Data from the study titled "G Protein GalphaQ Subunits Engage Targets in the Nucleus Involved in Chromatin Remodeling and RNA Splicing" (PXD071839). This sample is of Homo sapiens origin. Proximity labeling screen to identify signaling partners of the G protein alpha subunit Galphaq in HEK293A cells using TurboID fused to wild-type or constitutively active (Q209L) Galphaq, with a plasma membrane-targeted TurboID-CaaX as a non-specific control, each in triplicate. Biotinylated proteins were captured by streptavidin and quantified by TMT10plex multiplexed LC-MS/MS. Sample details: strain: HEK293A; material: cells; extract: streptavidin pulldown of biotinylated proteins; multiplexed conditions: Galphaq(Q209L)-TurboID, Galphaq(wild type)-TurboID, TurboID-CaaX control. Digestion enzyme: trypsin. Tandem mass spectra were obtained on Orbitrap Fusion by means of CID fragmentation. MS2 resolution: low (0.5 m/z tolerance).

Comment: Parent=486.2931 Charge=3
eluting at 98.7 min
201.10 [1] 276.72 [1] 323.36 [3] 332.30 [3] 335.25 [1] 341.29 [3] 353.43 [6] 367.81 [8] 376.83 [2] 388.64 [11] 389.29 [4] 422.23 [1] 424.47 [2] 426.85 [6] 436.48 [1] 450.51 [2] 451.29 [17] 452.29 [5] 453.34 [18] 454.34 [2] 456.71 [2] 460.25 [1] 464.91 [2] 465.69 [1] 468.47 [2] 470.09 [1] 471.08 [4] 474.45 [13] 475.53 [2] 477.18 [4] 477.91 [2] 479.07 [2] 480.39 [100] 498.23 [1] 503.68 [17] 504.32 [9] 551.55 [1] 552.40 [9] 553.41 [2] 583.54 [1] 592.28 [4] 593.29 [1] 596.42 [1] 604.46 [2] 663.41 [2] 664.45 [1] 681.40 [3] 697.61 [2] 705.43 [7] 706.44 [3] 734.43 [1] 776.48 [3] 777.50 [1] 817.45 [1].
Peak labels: 451.29 y1 +K[+304.2071]; 552.40 y2 +T; 681.40 y3 +E; 341.29 y3(2+); 376.83 y4(2+) +A; 592.28 b3 +[+304.2071]-GMV; 705.43 b4 +I; 353.43 b4(2+); 776.48 b5 +A; 388.64 b5(2+); 453.34 b6(2+) +E; 503.68 b7(2+) +T; 367.81 y4-H2O(2+); 480.39 prec-H2O(3+); 452.29 y1 M+1; 553.41 y2 M+1; 593.29 b3 M+1; 706.44 b4 M+1; 777.50 b5 M+1
ID: [+304.2071]-GMVIAETK[+304.2071]
Match confidence: firm, 98%
Mods: a TMTpro tag on the N-terminus and a TMTpro tag on K8
Bonds covered: 5 of 7
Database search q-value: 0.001
Protein: Golgin subfamily A member 4 (GOLGA4, Q13439)
Location: 363-370
Species: Homo sapiens
Precursor neutral mass: 1455.857 Da
Residues whose order the peaks leave open: G1-V3